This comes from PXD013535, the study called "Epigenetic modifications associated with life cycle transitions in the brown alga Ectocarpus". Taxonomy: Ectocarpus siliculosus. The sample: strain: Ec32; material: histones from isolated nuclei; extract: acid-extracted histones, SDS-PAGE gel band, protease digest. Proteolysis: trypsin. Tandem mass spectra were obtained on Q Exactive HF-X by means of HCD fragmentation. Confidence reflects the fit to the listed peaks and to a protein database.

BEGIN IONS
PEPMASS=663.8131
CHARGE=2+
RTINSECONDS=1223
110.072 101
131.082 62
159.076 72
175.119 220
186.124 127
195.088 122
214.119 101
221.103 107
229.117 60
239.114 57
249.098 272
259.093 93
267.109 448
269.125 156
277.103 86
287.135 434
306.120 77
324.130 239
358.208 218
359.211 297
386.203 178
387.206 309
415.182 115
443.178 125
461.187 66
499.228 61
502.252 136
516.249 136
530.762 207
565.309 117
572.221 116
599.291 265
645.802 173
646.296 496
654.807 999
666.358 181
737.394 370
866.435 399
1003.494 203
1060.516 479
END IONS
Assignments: 175.119 = y1; 565.309 = y5; 666.358 = y6; 737.394 = y7; 866.435 = y8; 1003.494 = y9; 502.252 = y9++; 1060.516 = y10; 530.762 = y10++; 599.291 = y11++; 267.109 = b2; 324.130 = b3; 461.187 = b4; 249.098 = b2-H2O; 306.120 = b3-H2O; 443.178 = b4-H2O; 572.221 = b5-H2O; 239.114 = a2; 654.807 = p-H2O++; 131.082 = internal TG-CO; 159.076 = internal TG; 195.088 = internal HG; 287.135 = internal ATGG; 110.072 = imm(H)
Hits:
  EHGHEATGGYIR, probability 99%
PTMs: none
Formula: C56H83N19O19
Error: +0.3 ppm
Matched intensity: 68%
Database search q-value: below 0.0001
Protein match: glutamate-1-semialdehyde 2,1-aminomutase (GSA, D7G5Q0)
Location: 398-409